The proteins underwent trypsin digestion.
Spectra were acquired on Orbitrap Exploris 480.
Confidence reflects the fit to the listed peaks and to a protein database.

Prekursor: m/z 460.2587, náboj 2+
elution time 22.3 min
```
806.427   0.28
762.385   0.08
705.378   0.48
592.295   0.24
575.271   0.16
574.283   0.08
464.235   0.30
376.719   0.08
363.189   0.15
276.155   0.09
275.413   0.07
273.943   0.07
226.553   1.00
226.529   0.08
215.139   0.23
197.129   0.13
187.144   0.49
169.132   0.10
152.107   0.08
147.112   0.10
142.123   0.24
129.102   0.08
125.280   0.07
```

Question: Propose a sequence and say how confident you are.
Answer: LTIQTSEK
Assignment confidence: high
Not ruled out: none in contention

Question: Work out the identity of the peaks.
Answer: 129.102 y1-H2O | 147.112 y1 | 187.144 a2 | 197.129 b2-H2O | 215.139 b2 | 276.155 y2 | 363.189 y3 | 464.235 y4 | 574.283 y5-H2O | 575.271 y5-NH3 | 592.295 y5 | 705.378 y6 | 806.427 y7

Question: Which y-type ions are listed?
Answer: y1, y2, y3, y4, y5, y6 and y7.

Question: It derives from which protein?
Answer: Endo-beta-N-acetylglucosaminidase D (SAMN02745226_01500, A0A1M7T3B2), residues 581 to 588.

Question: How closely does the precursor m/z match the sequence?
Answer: Theoretical m/z = 460.2584, thus error = +0.7 ppm.

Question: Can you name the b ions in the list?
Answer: b2.